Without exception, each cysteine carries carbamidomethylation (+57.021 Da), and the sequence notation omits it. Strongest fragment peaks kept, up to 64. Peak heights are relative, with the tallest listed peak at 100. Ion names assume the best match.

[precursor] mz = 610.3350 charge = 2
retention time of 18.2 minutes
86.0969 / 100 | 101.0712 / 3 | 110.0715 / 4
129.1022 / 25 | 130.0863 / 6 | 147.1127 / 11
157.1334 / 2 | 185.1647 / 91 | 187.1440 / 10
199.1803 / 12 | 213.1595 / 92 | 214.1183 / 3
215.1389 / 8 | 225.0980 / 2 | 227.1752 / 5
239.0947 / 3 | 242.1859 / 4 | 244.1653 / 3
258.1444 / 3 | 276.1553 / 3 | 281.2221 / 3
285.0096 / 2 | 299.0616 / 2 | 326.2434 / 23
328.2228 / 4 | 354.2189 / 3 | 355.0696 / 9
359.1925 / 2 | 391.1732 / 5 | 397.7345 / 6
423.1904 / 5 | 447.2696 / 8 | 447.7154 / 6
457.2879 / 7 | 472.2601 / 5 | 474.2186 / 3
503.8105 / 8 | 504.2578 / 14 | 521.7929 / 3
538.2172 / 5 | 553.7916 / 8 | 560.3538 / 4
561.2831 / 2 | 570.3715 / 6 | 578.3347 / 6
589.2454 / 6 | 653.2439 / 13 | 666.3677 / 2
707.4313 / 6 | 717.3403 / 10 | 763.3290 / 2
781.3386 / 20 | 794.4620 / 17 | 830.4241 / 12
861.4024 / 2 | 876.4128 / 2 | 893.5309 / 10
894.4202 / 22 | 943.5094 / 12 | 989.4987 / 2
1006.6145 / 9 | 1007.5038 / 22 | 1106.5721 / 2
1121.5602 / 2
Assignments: 86.0969 = imm L/I | 129.1022 = y1-H2O | 130.0863 = y1-NH3 | 147.1127 = y1 | 185.1647 = a2 | 199.1803 = IL-CO internal | 213.1595 = b2 | 227.1752 = IL internal | 242.1859 = LK internal | 258.1444 = y2-H2O | 276.1553 = y2 | 326.2434 = b3 | 359.1925 = y3-CH4SO | 391.1732 = y6 2+ | 423.1904 = y3 | 447.7154 = y7 2+ | 472.2601 = y8-CH4SO 2+ | 474.2186 = y4-CH4SO | 504.2578 = y8 2+ | 521.7929 = y9-CH4SO 2+ | 538.2172 = y4 | 553.7916 = y9 2+ | 578.3347 = p-CH4SO 2+ | 589.2454 = y5-CH4SO | 653.2439 = y5 | 717.3403 = y6-CH4SO | 763.3290 = y6-H2O | 781.3386 = y6 | 830.4241 = y7-CH4SO | 876.4128 = y7-H2O | 894.4202 = y7 | 943.5094 = y8-CH4SO | 989.4987 = y8-H2O | 1007.5038 = y8 | 1106.5721 = y9
Ranking:
#1 IVILKDDM(+15.99)EK (99%)
Mods: oxidation on M8; Formula: C53H94N12O18S; Theoretical neutral mass: 1218.6530 Da; Error: +2.0 ppm; Cleavages seen: 9 of 9; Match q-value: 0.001; Species: Acetivibrio thermocellus; Neutral mass: 1218.655 Da
Likely interfering peptide: TILVSHLGRPK (2+, m/z 610.88): 215.1389 = b2 | 244.1653 = y2 | 328.2228 = b3 | 457.2879 = y4 | 570.3715 = y5 | 707.4313 = y6 | 794.4620 = y7 | 893.5309 = y8 | 1006.6145 = y9

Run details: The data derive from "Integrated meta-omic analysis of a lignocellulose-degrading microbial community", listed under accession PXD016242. Experimental condition: organism: SEM1b microbial consortium (Ruminiclostridium thermocellum, Coprothermobacter proteolyticus, Methanothermobacter thermautotrophicus and others); material: cells from culture; medium: spruce cellulose medium; time: 23 h. Digestion was done with trypsin. Fragmentation: HCD; instrument: Q Exactive.